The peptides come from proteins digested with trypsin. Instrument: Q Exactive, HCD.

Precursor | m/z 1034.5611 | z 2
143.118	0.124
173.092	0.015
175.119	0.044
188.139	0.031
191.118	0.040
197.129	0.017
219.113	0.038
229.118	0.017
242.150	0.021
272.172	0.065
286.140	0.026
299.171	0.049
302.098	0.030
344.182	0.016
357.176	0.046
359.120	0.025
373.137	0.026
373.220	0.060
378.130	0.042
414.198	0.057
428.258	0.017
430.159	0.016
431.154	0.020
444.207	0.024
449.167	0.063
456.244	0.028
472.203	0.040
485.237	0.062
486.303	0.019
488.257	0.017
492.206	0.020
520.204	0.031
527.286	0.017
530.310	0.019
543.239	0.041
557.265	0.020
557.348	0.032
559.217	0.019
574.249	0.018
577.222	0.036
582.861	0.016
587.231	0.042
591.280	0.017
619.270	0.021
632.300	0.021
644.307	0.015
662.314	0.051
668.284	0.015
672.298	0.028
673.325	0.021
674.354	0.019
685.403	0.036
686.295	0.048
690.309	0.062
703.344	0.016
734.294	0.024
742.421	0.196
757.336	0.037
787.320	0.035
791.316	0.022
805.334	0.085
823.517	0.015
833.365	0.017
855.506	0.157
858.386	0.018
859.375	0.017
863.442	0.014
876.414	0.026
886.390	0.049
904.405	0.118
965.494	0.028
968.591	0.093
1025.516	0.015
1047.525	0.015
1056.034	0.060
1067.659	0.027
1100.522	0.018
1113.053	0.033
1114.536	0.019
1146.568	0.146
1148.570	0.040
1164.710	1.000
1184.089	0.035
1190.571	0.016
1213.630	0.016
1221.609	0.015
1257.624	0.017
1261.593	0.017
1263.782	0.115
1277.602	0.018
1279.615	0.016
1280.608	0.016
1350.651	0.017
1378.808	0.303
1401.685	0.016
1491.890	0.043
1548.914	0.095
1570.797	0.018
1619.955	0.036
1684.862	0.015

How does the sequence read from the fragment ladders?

A neutral mass of 2067.108 Da follows from the precursor at m/z 1034.5611 with charge 2+.

Reading the y ions from the C-terminus, with water plus a proton (19.018) as the start:
y1 175.119: +156.101 = R
y2 272.172: +97.053 = P
y3 373.220: +101.048 = T
y4 486.303: +113.083 = L/I
y? 685.403: +199.100 = a gap consistent with A + Q
y? 742.421: +57.018 = G
y? 855.506: +113.085 = L/I
y? 968.591: +113.085 = L/I
y? 1067.659: +99.068 = V
y? 1164.710: +97.051 = P
y? 1263.782: +99.072 = V
y? 1378.808: +115.026 = D
y? 1491.890: +113.082 = L/I
y? 1548.914: +57.024 = G
y? 1619.955: +71.041 = A
Step from the last y ion to MH+: 448.16 = a stretch that the mass alone does not identify

Beginning at a proton (1.007), read the b ions from the N-terminus:
b2 219.113: +218.106 = a gap consistent with A + F
b4 449.167: +230.054 = perhaps D + D
b5 520.204: +71.037 = A
b6 577.222: +57.018 = G
b7 690.309: +113.087 = L/I
b8 805.334: +115.025 = D
b9 904.405: +99.071 = V
b11 1100.522: +196.117 = a gap consistent with P + V

These steps get as far as [gap 218.106][gap 230.054]AGLDVPVLLG[gap 199.100]LTPR, leaving the gaps open. Read L as L or I.

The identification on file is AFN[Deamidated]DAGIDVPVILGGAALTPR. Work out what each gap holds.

218.106 = AF (calculated 218.106)
230.054 = N[Deamidated]D (calculated 230.054)
199.100 = GAA (calculated 199.096)
Its calculated mass is 2067.100 Da, and the precursor gives 2067.108.

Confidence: high
Peaks accounted for: y1 at 175.119; a2 at 191.118; internal VP at 197.129; b2 at 219.113; internal ID at 229.118; internal AGI at 242.150; y2 at 272.172; internal GID at 286.140; internal LGGA at 299.171; internal N[Deamidated]DA at 302.098; internal DAGI at 357.176; internal N[Deamidated]DAG at 359.120; y3 at 373.220; internal FN[Deamidated]D at 378.130; b4-18 at 431.154; b4 at 449.167; y4 at 486.303; a5 at 492.206; b5 at 520.204; b6-18 at 559.217; b6 at 577.222; y12^2+ at 582.861; a7 at 662.314; b7-18 at 672.298; y7 at 685.403; b7 at 690.309; y8 at 742.421; b8-18 at 787.320; b8 at 805.334; y9 at 855.506; a9 at 876.414; b9-18 at 886.390; b9 at 904.405; y10 at 968.591; y11 at 1067.659; b11 at 1100.522; y12 at 1164.710; y13 at 1263.782; y14 at 1378.808; y15 at 1491.890; y16 at 1548.914; y17 at 1619.955